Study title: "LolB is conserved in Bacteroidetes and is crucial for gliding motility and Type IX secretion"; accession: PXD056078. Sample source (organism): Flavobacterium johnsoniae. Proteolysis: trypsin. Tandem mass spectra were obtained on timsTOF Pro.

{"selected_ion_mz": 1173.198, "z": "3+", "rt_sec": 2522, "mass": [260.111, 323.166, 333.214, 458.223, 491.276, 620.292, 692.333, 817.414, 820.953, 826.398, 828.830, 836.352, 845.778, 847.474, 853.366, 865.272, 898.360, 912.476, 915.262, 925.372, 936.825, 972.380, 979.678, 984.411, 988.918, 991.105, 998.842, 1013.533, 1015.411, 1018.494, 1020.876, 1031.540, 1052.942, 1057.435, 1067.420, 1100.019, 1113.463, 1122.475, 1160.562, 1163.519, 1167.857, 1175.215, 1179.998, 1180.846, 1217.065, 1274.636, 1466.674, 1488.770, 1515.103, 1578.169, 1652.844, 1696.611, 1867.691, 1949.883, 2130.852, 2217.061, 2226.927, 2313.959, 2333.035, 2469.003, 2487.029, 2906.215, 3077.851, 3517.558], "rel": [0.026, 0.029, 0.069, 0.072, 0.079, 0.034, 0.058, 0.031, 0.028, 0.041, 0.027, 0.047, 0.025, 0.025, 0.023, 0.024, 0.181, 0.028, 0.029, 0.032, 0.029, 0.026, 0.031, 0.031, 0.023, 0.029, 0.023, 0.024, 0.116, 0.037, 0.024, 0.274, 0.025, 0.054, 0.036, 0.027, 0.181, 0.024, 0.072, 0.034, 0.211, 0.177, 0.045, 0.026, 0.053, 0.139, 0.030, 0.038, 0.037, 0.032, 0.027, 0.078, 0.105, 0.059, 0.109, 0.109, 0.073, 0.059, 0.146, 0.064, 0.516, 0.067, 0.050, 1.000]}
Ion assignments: 333.21 -> y_3 +SVK, 491.28 -> y_5 +SA, 1031.54 -> y_10, 1160.56 -> y_11 +E, 1274.64 -> y_12 +N, 1488.77 -> y_14 +TL, 826.40 -> y_15++ +Y, 972.38 -> b_8, 1696.61 -> b_14, 2130.85 -> b_18, 2487.03 -> b_21 +LNE, 1013.53 -> y_10-H2O, 817.41 -> y_15-H2O++, 1018.49 -> y_19-NH3++, 1100.02 -> y_20-NH3++, 2226.93 -> b_19-NH3, 2469.00 -> b_21-H2O, 3517.56 -> p, 458.22 -> internal TLNE
Putative IDs: {"VYYTSDNENSEYAC[Carbamidomethyl]VAYTLNEPSNLESASVK": "90%"}
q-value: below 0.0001; Protein: DUF3857 domain-containing protein (SAMN05444388_101365, A0A1M5GDM5); Measured neutral mass: 3516.572 Da; Residues whose order the peaks leave open: V1-E8, N9-C14, V15-A16, P22-E26, S27-A28, S29-K31